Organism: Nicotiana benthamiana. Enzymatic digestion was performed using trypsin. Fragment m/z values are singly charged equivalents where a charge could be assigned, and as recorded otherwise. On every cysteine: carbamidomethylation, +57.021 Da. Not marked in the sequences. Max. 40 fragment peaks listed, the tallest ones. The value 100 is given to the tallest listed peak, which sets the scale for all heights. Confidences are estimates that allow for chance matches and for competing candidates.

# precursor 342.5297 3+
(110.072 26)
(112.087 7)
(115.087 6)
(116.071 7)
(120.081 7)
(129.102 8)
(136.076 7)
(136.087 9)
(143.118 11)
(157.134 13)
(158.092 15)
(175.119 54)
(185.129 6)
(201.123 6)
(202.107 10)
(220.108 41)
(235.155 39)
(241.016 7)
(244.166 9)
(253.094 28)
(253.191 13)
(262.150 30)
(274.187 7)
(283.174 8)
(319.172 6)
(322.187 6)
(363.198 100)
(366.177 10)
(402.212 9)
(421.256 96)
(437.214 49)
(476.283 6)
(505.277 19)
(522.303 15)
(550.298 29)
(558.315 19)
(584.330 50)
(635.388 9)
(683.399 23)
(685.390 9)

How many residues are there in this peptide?
9 amino acid residues.

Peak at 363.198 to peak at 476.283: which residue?
The spacing of 113.085 matches leucine or isoleucine (L/I), whose residue mass is 113.084.

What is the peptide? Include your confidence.
#1 ALHDLITSR [0.99]

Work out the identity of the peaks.
175.119 is y1 | 262.150 is y2 | 363.198 is y3 | 476.283 is y4 | 185.129 is b2 | 322.187 is b3 | 437.214 is b4 | 550.298 is b5 | 158.092 is y1-NH3 | 157.134 is a2 | 522.303 is a5 | 253.094 is internal-HD | 366.177 is internal-LHD | 110.072 is Imm-H | 112.087 is Imm-R-NH3

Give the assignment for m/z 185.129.
Assignment for m/z 185.129: b2, i.e. the first 2 residues (AL), charge 1+.

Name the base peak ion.
The identity of the m/z 363.198 peak is y3: the last 3 residues (TSR), charge 1+.

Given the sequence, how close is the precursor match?
Error in ppm: +0.7 (calculated m/z 342.5295).